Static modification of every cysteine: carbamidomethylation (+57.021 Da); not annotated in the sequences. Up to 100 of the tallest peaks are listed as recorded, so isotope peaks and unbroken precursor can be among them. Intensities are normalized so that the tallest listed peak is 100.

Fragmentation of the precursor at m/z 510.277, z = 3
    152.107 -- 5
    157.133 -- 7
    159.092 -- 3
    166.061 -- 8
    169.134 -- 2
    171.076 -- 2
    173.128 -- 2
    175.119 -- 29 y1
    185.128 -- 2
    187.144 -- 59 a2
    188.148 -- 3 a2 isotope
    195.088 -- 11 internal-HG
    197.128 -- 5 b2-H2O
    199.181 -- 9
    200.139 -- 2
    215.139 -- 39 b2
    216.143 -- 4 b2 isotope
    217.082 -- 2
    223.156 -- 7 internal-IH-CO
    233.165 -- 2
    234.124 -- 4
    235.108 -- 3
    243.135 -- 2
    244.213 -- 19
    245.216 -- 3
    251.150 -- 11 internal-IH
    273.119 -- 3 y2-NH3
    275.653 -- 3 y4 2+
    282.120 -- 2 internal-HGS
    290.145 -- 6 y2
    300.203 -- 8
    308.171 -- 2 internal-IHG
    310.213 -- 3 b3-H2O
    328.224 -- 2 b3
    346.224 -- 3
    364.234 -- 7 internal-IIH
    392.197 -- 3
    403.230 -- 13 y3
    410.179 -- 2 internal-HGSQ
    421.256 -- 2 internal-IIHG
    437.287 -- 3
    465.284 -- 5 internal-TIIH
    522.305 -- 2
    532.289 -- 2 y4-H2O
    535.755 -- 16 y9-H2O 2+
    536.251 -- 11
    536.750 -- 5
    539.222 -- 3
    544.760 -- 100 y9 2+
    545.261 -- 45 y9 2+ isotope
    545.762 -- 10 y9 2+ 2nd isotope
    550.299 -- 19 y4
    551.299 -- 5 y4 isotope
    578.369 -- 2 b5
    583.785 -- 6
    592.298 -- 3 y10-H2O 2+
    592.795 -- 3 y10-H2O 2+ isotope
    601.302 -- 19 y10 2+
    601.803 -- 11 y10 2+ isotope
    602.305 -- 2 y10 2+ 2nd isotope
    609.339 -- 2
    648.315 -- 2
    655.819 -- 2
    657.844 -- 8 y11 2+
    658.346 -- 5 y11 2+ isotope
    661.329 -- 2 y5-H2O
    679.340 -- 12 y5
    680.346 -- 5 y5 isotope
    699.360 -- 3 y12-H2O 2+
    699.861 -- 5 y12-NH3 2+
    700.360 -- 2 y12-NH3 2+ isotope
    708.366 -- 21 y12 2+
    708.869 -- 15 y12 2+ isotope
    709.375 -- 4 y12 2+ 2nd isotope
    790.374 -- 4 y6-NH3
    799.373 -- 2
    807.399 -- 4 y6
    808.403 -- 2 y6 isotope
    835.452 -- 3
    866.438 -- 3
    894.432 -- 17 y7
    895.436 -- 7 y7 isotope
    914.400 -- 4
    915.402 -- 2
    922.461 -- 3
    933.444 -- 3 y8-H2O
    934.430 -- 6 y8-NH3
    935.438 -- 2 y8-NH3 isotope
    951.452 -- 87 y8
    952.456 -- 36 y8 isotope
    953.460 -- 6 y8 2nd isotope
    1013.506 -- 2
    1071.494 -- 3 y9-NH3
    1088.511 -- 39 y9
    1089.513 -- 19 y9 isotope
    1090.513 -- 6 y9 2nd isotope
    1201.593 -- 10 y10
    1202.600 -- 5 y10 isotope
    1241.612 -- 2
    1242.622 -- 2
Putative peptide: ITIIHGSQEFLDR
Confidence: high
Calculated monoisotopic mass: 1527.8045 Da
Protein: isoleucine--tRNA ligase (EHI_177660, C4LY19)
Protein positions: 838-850
Organism: Entamoeba histolytica
Residues whose order the peaks leave open: none

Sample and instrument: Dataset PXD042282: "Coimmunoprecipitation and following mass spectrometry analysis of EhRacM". The sample was taken from Entamoeba histolytica HM-1:IMSS. Sample details: strain: HM-1:IMSS; material: trophozoites; genotype: HA-EhRacM overexpression; treatment: DSP crosslinking; medium: BIS medium; extract: anti-HA co-immunoprecipitation eluate. The peptides result from digestion with trypsin. Spectrometer: Orbitrap Fusion Lumos.